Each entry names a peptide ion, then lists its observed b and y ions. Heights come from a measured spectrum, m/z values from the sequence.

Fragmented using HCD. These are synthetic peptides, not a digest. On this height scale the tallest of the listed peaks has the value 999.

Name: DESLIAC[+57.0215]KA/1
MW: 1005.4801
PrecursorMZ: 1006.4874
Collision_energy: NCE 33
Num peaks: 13
218.150 431 y2
245.077 409 b2
332.109 999 b3
378.181 670 y3
445.193 636 b4
449.218 659 y4
558.277 227 b5
562.302 193 y5
629.314 114 b6
675.386 34 y6
762.418 57 y7
789.345 23 b7
891.460 23 y8

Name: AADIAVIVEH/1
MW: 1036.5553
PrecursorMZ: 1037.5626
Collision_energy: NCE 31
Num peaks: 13
156.077 390 y1
258.108 170 b3
285.119 270 y2
371.193 310 b4
384.188 330 y3
442.230 749 b5
497.272 380 y4
541.298 999 b6
596.340 140 y5
654.382 370 b7
667.377 70 y6
753.451 100 b8
780.461 70 y7

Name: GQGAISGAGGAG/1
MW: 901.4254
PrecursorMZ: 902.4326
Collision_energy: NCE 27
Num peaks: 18
147.076 10 y2
186.087 60 b2
243.109 100 b3
261.119 90 y4
314.146 340 b4
332.156 70 y5
389.178 200 y6
427.230 150 b5
476.210 999 y7
514.262 270 b6
571.283 170 b7
589.294 290 y8
642.321 470 b8
660.331 50 y9
699.342 210 b9
717.353 140 y10
756.363 150 b10
827.401 390 b11

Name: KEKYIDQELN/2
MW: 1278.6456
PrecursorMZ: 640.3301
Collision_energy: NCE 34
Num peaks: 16
133.061 769 y1
246.145 324 y2
258.145 283 b2
386.240 337 b3
389.211 216 b6^2+
453.240 175 b7^2+
503.246 27 y4
517.761 594 b8^2+
549.303 337 b4
574.303 175 b9^2+
662.387 594 b5
777.414 688 b6
905.473 378 b7
1034.515 999 b8
1147.599 67 b9
1151.558 54 y9

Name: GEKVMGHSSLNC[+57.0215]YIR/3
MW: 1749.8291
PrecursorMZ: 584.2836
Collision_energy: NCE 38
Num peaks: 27
175.119 829 y1
187.071 230 b2
288.203 200 y2
315.166 90 b3
370.181 160 b7^2+
413.697 50 b8^2+
414.235 220 b4
451.266 230 y3
463.232 30 y7^2+
545.275 50 b5
575.277 280 y9^2+
602.297 140 b6
603.788 100 y10^2+
611.297 420 y4
669.308 80 y11^2+
718.842 80 y12^2+
725.340 819 y5
739.356 80 b7
782.890 70 y13^2+
838.424 350 y6
847.411 30 y14^2+
913.420 40 b9
925.456 659 y7
1012.488 999 y8
1149.547 70 y9
1206.568 140 y10
1337.609 70 y11

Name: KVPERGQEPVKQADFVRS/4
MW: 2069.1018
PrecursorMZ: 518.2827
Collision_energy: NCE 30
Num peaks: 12
228.171 50 b2
475.756 20 y8^2+
508.288 40 y4
511.275 20 b9^2+
560.809 20 b10^2+
573.817 30 y10^2+
614.987 999 y16^3+
623.315 40 y5
624.857 20 b11^2+
648.010 120 y17^3+
694.352 60 y6
822.410 40 y7

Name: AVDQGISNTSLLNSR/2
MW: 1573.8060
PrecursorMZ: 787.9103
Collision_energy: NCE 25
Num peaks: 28
171.113 130 b2
175.119 30 y1
262.151 110 y2
286.140 100 b3
376.194 230 y3
414.198 160 b4
471.220 150 b5
489.278 200 y4
581.315 20 y11^2+
584.304 210 b6
602.362 90 y5
645.344 140 y12^2+
671.336 50 b7
689.394 190 y6
702.857 170 y13^2+
752.392 10 y14^2+
785.379 20 b8
790.442 170 y7
886.427 50 b9
904.485 220 y8
991.517 999 y9
1086.543 30 b11
1104.601 140 y10
1161.622 360 y11
1199.627 40 b12
1289.681 30 y12
1313.670 20 b13
1404.708 70 y13